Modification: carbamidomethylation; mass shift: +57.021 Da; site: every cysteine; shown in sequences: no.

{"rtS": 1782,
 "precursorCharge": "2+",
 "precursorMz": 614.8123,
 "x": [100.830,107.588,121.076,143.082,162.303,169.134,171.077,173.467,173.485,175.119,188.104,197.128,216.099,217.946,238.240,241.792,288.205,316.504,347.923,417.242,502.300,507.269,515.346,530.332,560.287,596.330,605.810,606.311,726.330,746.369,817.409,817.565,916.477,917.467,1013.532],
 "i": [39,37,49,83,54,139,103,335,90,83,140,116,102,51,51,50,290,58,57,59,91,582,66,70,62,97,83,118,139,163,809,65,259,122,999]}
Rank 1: NTPVAEDVDLR
Certainty: confident, 99%
Other possibilities: none
Chemical formula: C51H85N15O20; Theoretical neutral mass: 1227.6095 Da; Precursor mass error: +0.4 ppm; Share of listed intensity explained: 70%; Cleavages seen: 7 of 10
Assigned peaks:
175.119 y1+
288.205 y2+
502.300 y4+
746.369 y6+
817.409 y7+
916.477 y8+
1013.532 y9+
507.269 y9++
216.099 b2+
188.104 a2+
605.810 p-H2O++
169.134 PV-CO internal
197.128 PV internal
606.311 p-H2O++ M+1

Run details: Species sampled: Schizosaccharomyces japonicus. The sample: material: vegetative cells; genotype: Pab2-TurboID fusion; treatment: bait: Pab2-TurboID proximity labeling; extract: streptavidin enrichment of biotinylated proteins. Enzymatic digestion was performed using trypsin. Fragment spectra were generated by HCD and measured on Orbitrap Fusion.